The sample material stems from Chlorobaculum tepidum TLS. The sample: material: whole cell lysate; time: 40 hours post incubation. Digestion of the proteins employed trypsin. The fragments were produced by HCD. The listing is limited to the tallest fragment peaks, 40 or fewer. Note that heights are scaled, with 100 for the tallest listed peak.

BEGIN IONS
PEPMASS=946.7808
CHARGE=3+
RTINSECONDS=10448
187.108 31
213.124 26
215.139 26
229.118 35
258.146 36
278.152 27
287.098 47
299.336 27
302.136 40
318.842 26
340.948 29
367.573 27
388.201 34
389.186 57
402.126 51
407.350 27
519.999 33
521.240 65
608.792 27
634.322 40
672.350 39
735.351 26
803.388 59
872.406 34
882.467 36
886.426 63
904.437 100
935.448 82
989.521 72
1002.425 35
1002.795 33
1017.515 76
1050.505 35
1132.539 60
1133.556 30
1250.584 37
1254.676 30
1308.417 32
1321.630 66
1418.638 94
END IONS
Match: RPPGYTMTIDGNDVASEVSDVLDQMK
P(correct): 90%
Modifications: none
Molecular formula: C119H192N32O44S2
Share of listed intensity explained: 71%
Backbone bonds with an ion: 12 of 25
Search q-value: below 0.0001
From protein: Glucose-6-phosphate isomerase (pgi, Q8KDQ7)
Protein's organism: Chlorobaculum tepidum
Measured neutral mass: 2837.321 Da
Peak labels: 187.108 -> VS internal | 215.139 -> TI internal | 229.118 -> ID internal | 258.146 -> VAS internal | 278.152 -> y2 | 287.098 -> DGN internal | 302.136 -> VSD internal | 388.201 -> y3-H2O | 389.186 -> y3-NH3 | 402.126 -> DGND internal | 521.240 -> y4 | 634.322 -> y5 | 672.350 -> b6 | 803.388 -> b7 | 886.426 -> b8-H2O | 904.437 -> b8 | 935.448 -> y8 | 989.521 -> a9 | 1017.515 -> b9 | 1132.539 -> b10 | 1250.584 -> y11 | 1321.630 -> y12 | 1418.638 -> b13